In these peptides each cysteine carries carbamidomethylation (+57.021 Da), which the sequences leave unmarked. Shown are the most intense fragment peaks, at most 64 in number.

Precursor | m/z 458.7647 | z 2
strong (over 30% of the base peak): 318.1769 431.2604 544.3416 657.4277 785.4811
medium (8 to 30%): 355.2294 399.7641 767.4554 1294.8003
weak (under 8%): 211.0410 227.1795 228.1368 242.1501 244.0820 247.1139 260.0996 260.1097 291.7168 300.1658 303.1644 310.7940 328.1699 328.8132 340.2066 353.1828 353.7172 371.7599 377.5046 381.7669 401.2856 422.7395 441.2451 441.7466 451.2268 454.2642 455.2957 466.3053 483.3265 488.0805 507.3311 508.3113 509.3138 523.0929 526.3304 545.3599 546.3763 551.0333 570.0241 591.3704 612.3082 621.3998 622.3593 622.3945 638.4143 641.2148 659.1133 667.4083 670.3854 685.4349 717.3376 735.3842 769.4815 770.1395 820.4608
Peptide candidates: {"MQLLLGGGK": 0.99}
Modifications: none
Chemical formula: C40H73N11O11S
Monoisotopic mass: 915.5212 Da
Explained intensity: 65%
Cleavages seen: 5 of 8
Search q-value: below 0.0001
From protein: NACHT, LRR and PYD domains-containing protein 5 (NLRP5, Q647I9)
Protein positions: 339-347
Protein's organism: Bos taurus
Observed mass: 915.515 Da
Order not fixed by the main ion series: G6-K9
Ions assigned:
242.15  QL internal
260.11  b_2
300.17  y_4-H2O
318.18  y_4
431.26  y_5
544.34  y_6
657.43  y_7
785.48  y_8

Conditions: Taxonomy: Bos taurus. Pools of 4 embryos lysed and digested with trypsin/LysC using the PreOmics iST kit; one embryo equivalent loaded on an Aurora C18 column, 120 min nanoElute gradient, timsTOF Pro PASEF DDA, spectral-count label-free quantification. Sample conditions: material: pool of 4 embryos; time: 4-6 cell stage. Enzyme used for proteolysis: trypsin. The data come from timsTOF.